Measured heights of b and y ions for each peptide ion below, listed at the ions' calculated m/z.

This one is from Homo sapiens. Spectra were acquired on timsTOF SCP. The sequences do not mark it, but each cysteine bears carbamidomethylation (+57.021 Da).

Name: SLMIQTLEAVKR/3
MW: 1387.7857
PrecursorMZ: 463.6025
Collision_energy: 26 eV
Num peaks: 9
402.282 62 y3
408.751 100 y7^2+
472.780 51 y8^2+
473.319 74 y4
573.307 47 b5
602.362 51 y5
715.446 43 y6
816.494 48 y7
944.552 7 y8

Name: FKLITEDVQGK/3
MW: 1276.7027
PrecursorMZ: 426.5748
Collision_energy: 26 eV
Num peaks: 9
276.171 68 b2
332.193 100 y3
389.255 62 b3
431.261 58 y4
546.288 78 y5
566.306 61 b10^2+
603.386 78 b5
675.331 28 y6
776.378 14 y7

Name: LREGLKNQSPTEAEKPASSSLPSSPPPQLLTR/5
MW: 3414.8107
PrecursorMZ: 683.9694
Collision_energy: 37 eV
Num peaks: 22
276.167 45 y2
364.227 59 y6^2+
399.235 37 b3
412.753 53 y7^2+
461.279 53 y8^2+
470.272 56 b8^2+
502.335 34 y4
504.795 56 y9^2+
513.788 51 b9^2+
562.315 38 b10^2+
569.341 17 b5
630.393 13 y5
697.436 5 b6
712.878 30 b13^2+
727.446 100 y6
777.400 46 b14^2+
811.478 26 b7
824.499 12 y7
841.447 26 b15^2+
921.552 27 y8
1095.616 41 y10
1192.668 26 y11

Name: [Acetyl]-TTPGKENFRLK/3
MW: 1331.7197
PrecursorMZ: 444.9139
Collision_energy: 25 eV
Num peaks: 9
416.298 28 y3
496.288 100 y8^2+
544.814 54 y9^2+
563.366 35 y4
595.338 35 y10^2+
677.409 33 y5
806.452 25 y6
934.547 12 y7
991.568 14 y8

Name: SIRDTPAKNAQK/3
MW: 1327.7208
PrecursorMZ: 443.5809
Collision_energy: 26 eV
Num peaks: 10
346.208 20 y3
357.224 33 b3
460.251 87 y4
472.251 55 b4
492.267 80 b9^2+
527.786 56 b10^2+
573.299 100 b5
588.346 41 y5
670.352 53 b6
741.389 77 b7